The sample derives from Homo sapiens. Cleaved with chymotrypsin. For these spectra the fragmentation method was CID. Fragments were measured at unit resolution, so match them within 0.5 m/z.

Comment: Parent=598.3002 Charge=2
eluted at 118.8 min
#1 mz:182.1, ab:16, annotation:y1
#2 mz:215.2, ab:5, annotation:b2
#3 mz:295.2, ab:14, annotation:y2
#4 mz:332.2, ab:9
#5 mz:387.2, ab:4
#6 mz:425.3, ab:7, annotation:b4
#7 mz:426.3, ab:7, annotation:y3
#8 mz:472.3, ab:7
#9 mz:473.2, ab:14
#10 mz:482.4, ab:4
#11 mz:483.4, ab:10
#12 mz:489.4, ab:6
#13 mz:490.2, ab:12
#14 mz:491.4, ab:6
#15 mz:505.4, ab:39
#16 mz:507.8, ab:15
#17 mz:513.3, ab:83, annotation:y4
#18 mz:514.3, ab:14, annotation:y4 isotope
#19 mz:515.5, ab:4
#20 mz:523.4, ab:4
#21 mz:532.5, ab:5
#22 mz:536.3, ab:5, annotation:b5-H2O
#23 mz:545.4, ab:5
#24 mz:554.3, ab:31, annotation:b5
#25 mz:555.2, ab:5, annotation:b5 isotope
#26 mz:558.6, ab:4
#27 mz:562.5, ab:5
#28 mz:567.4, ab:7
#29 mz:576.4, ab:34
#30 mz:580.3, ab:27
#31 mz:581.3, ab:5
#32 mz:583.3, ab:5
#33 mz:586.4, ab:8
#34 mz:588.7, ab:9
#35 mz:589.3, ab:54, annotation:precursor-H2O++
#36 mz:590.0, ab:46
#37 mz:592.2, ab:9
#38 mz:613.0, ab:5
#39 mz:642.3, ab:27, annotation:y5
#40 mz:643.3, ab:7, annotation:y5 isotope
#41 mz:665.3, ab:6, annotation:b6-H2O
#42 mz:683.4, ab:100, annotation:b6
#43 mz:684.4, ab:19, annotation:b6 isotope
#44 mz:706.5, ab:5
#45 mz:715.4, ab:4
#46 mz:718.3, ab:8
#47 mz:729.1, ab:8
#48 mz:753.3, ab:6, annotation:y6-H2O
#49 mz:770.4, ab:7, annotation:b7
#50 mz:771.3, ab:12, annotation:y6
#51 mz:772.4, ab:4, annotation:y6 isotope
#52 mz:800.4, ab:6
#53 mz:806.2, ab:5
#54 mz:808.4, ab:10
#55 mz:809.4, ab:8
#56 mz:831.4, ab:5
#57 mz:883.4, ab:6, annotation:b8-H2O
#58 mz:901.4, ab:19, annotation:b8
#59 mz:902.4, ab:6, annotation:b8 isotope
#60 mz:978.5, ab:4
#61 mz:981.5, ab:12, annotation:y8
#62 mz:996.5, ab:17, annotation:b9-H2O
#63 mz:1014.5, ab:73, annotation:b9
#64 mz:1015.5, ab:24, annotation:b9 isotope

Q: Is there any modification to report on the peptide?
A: No.

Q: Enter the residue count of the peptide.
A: 10 residues long.

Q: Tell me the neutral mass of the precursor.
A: 1194.586 Da, which is the difference m/z − 1.00728 multiplied by 2.

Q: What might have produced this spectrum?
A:
* TLPLEESMLY 99%